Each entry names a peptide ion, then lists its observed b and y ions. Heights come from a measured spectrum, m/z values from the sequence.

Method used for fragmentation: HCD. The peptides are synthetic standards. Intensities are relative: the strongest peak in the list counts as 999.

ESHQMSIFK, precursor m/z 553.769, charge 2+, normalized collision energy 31
147.113 715 y1
217.082 12 b2
294.181 791 y2
350.640 11 b6++
354.141 166 b3
407.265 81 y3
445.731 999 y7++
482.199 198 b4
489.247 356 y8++
494.297 218 y4
613.240 146 b5
625.338 397 y5
700.272 196 b6
753.396 537 y6
813.356 136 b7
890.455 134 y7
960.424 80 b8
977.487 29 y8

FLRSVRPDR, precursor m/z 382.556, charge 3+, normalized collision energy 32
175.119 999 y1
194.103 132 y3++
209.134 9 b3++
252.650 14 b4++
261.160 65 b2
272.154 22 y4++
290.146 100 y2
302.184 5 b5++
321.688 89 y5++
365.204 402 y6++
380.235 279 b6++
387.199 833 y3
417.261 77 b3
428.761 25 b7++
443.254 5 y7++
486.275 382 b8++
504.293 88 b4
603.361 78 b5
729.400 7 y6

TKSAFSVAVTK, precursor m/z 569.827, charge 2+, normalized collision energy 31
147.113 156 y1
230.150 620 b2
248.160 167 y2
317.182 107 b3
347.229 78 y3
388.219 47 b4
418.266 96 y4
446.250 19 b9++
496.774 15 b10++
517.334 41 y5
519.303 175 y10++
535.287 59 b5
604.366 134 y6
721.388 43 b7
751.435 177 y7
792.425 38 b8
822.472 170 y8
891.493 117 b9
909.504 999 y9
992.541 22 b10

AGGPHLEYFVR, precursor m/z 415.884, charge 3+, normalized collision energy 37
129.066 210 b2
175.119 624 y1
186.087 18 b3
210.603 8 b5++
274.187 195 y2
283.140 87 b4
420.199 54 b5
421.256 238 y3
482.256 248 y7++
530.782 58 y8++
533.283 30 b6
559.293 24 y9++
584.319 538 y4
587.804 85 y10++
662.326 55 b7
713.362 755 y5
826.446 999 y6
963.505 390 y7
1060.557 12 y8

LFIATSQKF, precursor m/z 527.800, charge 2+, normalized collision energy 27
166.086 49 y1
261.160 999 b2
294.181 111 y2
305.663 4 y5++
341.182 2 y6++
374.244 168 b3
397.724 69 y7++
422.240 34 y3
445.281 35 b4
471.258 26 y8++
509.272 129 y4
546.329 16 b5
610.320 331 y5
633.361 5 b6
681.357 690 y6
761.419 10 b7
794.441 929 y7
889.514 9 b8
941.509 151 y8